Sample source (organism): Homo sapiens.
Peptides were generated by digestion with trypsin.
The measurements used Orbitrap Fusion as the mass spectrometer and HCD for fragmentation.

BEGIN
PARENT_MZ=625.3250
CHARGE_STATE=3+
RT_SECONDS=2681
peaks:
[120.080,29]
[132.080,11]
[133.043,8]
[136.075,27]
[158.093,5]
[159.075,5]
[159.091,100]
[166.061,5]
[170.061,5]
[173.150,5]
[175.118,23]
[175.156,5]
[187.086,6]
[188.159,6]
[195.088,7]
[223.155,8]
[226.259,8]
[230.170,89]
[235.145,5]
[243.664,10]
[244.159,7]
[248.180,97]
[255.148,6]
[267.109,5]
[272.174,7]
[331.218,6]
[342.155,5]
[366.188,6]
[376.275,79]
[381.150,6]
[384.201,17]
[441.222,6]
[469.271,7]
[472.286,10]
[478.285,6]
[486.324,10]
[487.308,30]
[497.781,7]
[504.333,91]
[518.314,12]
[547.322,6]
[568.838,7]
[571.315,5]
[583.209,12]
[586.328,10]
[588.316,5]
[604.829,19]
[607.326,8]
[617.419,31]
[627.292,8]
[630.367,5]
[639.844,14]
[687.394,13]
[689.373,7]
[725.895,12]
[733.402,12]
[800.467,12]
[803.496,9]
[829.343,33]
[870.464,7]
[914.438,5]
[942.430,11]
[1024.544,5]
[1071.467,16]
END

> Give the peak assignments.
120.080 [Imm-F], 159.091 [Imm-W], 195.088 [internal HG], 230.170 [cleaved tag], 244.159 [y2-NH3++], 342.155 [internal FHG], 366.188 [b3-H2O], 376.275 [y1], 381.150 [internal HGAD], 384.201 [b3], 441.222 [b4], 486.324 [y2-H2O], 487.308 [y2-NH3], 504.333 [y2], 617.419 [y3], 627.292 [b6], 803.496 [y4], 829.343 [b8], 914.438 [a9], 942.430 [b9], 1071.467 [b10]

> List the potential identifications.
1) VFHGADSDIEWLQK[TMT6plex], probability 0.99